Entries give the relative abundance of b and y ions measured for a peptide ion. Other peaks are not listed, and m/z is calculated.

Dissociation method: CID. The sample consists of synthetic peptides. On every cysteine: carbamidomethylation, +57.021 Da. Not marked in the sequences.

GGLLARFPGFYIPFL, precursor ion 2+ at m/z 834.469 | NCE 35
1292.715 | 100.0 = b12
768.922 | 55.0 = b14^2
376.223 | 43.0 = y3
805.958 | 31.0 = y14^2
715.425 | 11.0 = b7
777.448 | 11.0 = y13^2
812.478 | 11.0 = b8
1179.631 | 11.0 = b11
590.319 | 10.0 = b11^2
646.861 | 10.0 = b12^2
953.513 | 10.0 = y8
695.388 | 9.0 = b13^2
720.906 | 9.0 = y12^2
1016.568 | 8.0 = b10
489.307 | 6.0 = y4
568.357 | 5.0 = b6
799.439 | 5.0 = y6
652.370 | 4.0 = y5
1100.582 | 4.0 = y9
279.170 | 3.0 = y2
664.364 | 3.0 = y11^2
358.216 | 2.0 = b7^2
412.255 | 2.0 = b5
628.845 | 2.0 = y10^2
869.499 | 2.0 = b9
508.787 | 1.0 = b10^2
1256.683 | 1.0 = y10
1327.720 | 1.0 = y11
1440.804 | 1.0 = y12

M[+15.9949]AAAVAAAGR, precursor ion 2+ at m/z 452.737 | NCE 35
445.252 | 100.0 = y5
615.357 | 99.0 = y7
544.320 | 76.0 = y6
219.080 | 56.0 = b2
361.154 | 54.0 = b4
686.394 | 53.0 = y8
290.117 | 49.0 = b3
374.215 | 33.0 = y4
303.178 | 21.0 = y3
531.260 | 20.0 = b6
460.222 | 17.0 = b5
602.297 | 13.0 = b7
232.140 | 12.0 = y2
673.334 | 9.0 = b8
343.701 | 5.0 = y8^2
175.119 | 4.0 = y1
757.432 | 3.0 = y9
730.355 | 2.0 = b9

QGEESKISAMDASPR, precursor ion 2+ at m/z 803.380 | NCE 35
834.377 | 100.0 = y8
430.241 | 81.6 = y4
947.461 | 65.8 = y9
739.351 | 39.5 = y14^2
747.345 | 34.2 = y7
772.384 | 34.2 = b7
1176.520 | 34.2 = b11
581.798 | 31.6 = y11^2
676.308 | 23.7 = y6
531.205 | 21.1 = b5
1162.589 | 21.1 = y11
545.268 | 18.4 = y5
359.204 | 15.8 = y3
716.325 | 15.8 = b14^2
1075.556 | 13.2 = y10
272.172 | 10.5 = y2
646.319 | 10.5 = y12^2
710.840 | 10.5 = y13^2
1061.493 | 10.5 = b10
444.173 | 7.9 = b4
659.299 | 7.9 = b6
1291.631 | 7.9 = y12
374.176 | 5.3 = y7^2
386.695 | 5.3 = b7^2
417.692 | 5.3 = y8^2
588.764 | 5.3 = b11^2
624.282 | 5.3 = b12^2
1247.557 | 5.3 = b12
1334.589 | 5.3 = b13
315.130 | 2.6 = b3
859.416 | 2.6 = b8
930.453 | 2.6 = b9
1431.642 | 2.6 = b14

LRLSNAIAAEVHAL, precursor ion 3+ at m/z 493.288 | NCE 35
710.383 | 100.0 = y7
384.740 | 68.0 = b7^2
639.346 | 51.0 = y6
655.389 | 49.0 = b6
355.695 | 34.0 = y7^2
420.259 | 33.0 = b8^2
568.309 | 30.0 = y5
520.298 | 29.0 = b10^2
439.266 | 23.0 = y4
455.777 | 23.0 = b9^2
768.473 | 22.0 = b7
412.237 | 21.0 = y8^2
673.881 | 17.0 = b13^2
638.362 | 16.0 = b12^2
447.756 | 13.0 = y9^2
569.833 | 13.0 = b11^2
320.177 | 11.0 = y6^2
328.198 | 10.0 = b6^2
340.198 | 5.0 = y3
470.309 | 4.0 = b4
839.510 | 4.0 = b8
682.886 | 3.0 = y13^2
203.139 | 2.0 = y2
383.277 | 2.0 = b3
584.352 | 2.0 = b5
823.467 | 2.0 = y8
284.658 | 1.0 = y5^2